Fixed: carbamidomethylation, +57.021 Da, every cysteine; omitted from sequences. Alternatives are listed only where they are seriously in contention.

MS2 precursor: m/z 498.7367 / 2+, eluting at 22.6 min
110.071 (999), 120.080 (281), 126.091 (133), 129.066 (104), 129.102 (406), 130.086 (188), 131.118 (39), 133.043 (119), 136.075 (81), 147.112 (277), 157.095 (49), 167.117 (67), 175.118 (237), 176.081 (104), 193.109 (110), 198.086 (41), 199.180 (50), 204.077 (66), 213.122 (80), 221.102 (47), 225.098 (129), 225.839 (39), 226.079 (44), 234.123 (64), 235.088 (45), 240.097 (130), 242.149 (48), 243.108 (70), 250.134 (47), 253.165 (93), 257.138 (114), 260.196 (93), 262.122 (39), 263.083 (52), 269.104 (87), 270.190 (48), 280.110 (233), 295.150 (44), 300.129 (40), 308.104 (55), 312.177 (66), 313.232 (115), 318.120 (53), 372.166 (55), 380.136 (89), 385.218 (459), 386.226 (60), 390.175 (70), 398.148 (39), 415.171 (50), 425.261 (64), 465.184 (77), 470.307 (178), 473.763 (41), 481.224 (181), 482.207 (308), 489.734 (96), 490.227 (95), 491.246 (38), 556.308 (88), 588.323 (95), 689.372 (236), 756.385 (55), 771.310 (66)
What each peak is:
175.118 → y1
312.177 → y2
425.261 → y3
588.323 → y4
689.372 → y5
308.104 → b2
295.150 → y2-NH3
133.043 → a1
280.110 → a2
489.734 → precursor-H2O++
490.227 → precursor-NH3++
110.071 → imm. H
120.080 → imm. F
136.075 → imm. Y
Putative peptide: CFTYLHR
Estimated probability: 80%
Other candidates: something else (20%)
Measured neutral mass: 995.459 Da

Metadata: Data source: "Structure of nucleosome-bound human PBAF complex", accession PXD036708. The sample was sourced from Homo sapiens. Sample conditions: strain: Expi293F; material: purified recombinant PBAF complex bound to acetylated nucleosome; treatment: DSS cross-linking with ADP-BeF3. Proteolysis was carried out with trypsin. Acquired on Q Exactive with HCD.